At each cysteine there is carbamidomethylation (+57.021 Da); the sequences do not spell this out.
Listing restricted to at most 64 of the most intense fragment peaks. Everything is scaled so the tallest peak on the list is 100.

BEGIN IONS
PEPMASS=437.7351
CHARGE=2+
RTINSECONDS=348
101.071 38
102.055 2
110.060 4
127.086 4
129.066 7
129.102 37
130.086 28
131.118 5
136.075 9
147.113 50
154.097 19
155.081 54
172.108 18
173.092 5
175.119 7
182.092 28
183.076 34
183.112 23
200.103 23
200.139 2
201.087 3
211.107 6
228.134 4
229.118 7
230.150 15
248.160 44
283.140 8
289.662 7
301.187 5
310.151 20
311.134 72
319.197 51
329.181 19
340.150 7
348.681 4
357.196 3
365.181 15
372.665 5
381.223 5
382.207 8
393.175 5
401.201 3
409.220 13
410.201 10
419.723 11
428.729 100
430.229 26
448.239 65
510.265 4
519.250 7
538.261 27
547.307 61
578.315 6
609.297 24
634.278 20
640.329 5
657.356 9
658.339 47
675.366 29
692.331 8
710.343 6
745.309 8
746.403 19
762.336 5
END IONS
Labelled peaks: a(1) at 101.071; imm(E) at 102.055; y(1)-H2O at 129.102; y(1)-NH3 at 130.086; y(1) at 147.113; internal-AT-H2O at 155.081; a(2) at 172.108; internal-AT at 173.092; b(2)-H2O at 182.092; b(2)-NH3 at 183.076; b(2) at 200.103; internal-QV-CO at 200.139; internal-EA at 201.087; internal-VE-H2O at 211.107; internal-QV at 228.134; internal-VE at 229.118; y(2)-H2O at 230.150; y(2) at 248.160; y(3)-H2O at 301.187; b(3)-H2O at 310.151; b(3)-NH3 at 311.134; y(3) at 319.197; y(6)-H2O++ at 329.181; internal-VEAT at 401.201; b(4)-H2O at 409.220; b(4)-NH3 at 410.201; prec-H2O++ at 428.729; y(4)-H2O at 430.229; y(4) at 448.239; b(5)-H2O at 538.261; y(5) at 547.307; b(6)-H2O at 609.297; y(6)-H2O at 657.356; y(6)-NH3 at 658.339; y(6) at 675.366; b(7)-H2O at 710.343; y(7) at 746.403
What it could be:
  QAQVEATK - almost certain
Modifications: none
Theoretical neutral mass: 873.4556 Da
Error: +0.1 ppm
Bond coverage: 7 of 7
Protein: Presequence protease, mitochondrial (PITRM1, Q5JRX3)
Location: 514-521
Species: Homo sapiens

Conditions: The sample was taken from Homo sapiens. Recorded for this sample: material: right atrium biopsy; clinical group: mitral valve regurgitation; fraction: 2. The peptides result from digestion with trypsin. Acquired on Q Exactive with HCD.